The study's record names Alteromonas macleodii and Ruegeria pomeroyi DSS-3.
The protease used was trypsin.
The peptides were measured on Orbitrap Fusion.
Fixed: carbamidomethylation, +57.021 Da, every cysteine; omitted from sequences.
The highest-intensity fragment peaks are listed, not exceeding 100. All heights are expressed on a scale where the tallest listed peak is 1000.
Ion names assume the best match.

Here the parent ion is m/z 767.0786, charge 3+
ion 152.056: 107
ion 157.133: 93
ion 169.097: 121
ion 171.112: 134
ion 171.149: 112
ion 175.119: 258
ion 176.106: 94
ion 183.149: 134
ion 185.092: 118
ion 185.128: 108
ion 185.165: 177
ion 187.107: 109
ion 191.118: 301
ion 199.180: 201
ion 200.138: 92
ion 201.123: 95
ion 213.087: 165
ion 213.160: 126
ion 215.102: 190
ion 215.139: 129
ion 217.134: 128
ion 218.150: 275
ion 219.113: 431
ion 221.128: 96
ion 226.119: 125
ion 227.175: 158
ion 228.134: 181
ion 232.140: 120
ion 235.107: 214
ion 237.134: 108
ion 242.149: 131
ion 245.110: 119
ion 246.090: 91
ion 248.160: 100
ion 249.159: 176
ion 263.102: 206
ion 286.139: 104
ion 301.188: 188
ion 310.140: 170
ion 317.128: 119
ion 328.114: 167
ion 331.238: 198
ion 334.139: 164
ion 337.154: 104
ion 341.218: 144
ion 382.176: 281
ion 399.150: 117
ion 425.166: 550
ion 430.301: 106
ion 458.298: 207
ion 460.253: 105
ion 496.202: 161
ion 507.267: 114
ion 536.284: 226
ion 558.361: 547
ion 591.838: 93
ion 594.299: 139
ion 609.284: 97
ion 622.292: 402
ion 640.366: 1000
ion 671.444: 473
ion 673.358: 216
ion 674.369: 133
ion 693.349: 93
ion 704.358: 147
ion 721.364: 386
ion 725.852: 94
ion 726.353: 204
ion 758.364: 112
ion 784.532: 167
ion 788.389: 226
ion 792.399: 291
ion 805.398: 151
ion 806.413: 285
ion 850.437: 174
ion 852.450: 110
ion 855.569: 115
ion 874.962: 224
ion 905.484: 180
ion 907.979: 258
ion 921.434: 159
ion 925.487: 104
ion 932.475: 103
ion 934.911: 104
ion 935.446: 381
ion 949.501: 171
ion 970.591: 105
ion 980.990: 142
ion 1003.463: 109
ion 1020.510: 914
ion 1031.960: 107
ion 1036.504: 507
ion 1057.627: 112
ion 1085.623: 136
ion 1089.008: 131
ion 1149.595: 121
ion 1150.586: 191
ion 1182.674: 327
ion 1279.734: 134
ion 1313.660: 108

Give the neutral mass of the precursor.
Evaluating 3 × (m/z − 1.00728) gives 2298.214 Da.

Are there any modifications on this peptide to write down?
No, nothing to report.

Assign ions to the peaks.
187.107 = a2, 200.138 = y2-H2O, 201.123 = y2-NH3, 215.102 = b2, 218.150 = y2, 228.134 = GAV internal, 242.149 = LGA internal, 286.139 = b3, 310.140 = DPP internal, 328.114 = PDD internal, 331.238 = y3, 341.218 = LGAV internal, 399.150 = PDDA internal, 425.166 = DPPD internal, 430.301 = y4, 496.202 = PPDDA internal, 558.361 = y6, 591.838 = y12^2+, 594.299 = a6, 609.284 = PPDDAL internal, 622.292 = b6, 640.366 = y13^2+, 671.444 = y7, 721.364 = b7, 758.364 = b15^2+, 784.532 = y8, 792.399 = b8, 855.569 = y9, 905.484 = b9, 970.591 = y10, 1020.510 = b10, 1085.623 = y11, 1182.674 = y12, 1279.734 = y13

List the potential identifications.
VDAAQHVALDPPDDALLGAVLAK (very high, 99%)
Apparently also in the isolation window: AFYLTFDNVEVGR/2 at m/z 765.88, with 175.119 = y1, 219.113 = b2, 232.140 = y2, 382.176 = b3, 460.253 = y4, 673.358 = y6, 788.389 = y7, 1036.504 = y9, 1149.595 = y10